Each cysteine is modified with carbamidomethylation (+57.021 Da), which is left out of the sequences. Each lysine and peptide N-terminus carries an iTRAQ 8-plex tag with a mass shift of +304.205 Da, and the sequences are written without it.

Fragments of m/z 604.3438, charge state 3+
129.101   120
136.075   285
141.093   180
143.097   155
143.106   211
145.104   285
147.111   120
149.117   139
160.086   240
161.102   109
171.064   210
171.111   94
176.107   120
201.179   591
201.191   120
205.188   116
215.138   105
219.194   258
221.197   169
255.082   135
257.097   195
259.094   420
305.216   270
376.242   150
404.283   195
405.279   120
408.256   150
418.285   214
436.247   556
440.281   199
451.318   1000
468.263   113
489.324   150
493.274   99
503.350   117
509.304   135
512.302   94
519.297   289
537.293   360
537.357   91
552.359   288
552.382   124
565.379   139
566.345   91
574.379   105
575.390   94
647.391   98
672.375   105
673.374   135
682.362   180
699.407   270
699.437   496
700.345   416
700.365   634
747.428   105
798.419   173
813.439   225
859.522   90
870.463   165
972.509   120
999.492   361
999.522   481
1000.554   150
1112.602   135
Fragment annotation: 451.32 y1 +K, 552.36 y2 +T, 699.44 y3 +F, 436.25 b1 +M, 537.29 b2 +T, 700.37 b3 +Y, 813.44 b4 +I, 870.46 b5 +G, 999.52 b6 +E, 1112.60 b7 +I, 519.30 b2-H2O, 682.36 b3-H2O, 408.26 a1, 509.30 a2, 672.38 a3, 136.08 Y immonium
Top candidate: MTYIGEIFTK 99%
Mods: only the fixed ones | Theoretical neutral mass: 1810.0160 Da | Share of listed intensity explained: 40% | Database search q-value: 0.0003 | Precursor neutral mass: 1810.010 Da | Order not shown by the fragments: none

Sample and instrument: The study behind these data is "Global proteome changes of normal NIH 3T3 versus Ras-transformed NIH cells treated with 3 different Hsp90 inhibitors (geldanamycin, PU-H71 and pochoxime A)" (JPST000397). Biological source: Mus musculus. Sample conditions: material: cultured fibroblast cells; time: 24 h treatment; medium: DMEM with 10% fetal bovine serum; mixed in run: normal NIH-3T3 and Ras-transformed NIH-3T3 cells treated with vehicle (DMSO), geldanamycin, PU-H71 or pochoxime A. Protease for the digest: trypsin. For these measurements the instrument was TripleTOF 5600.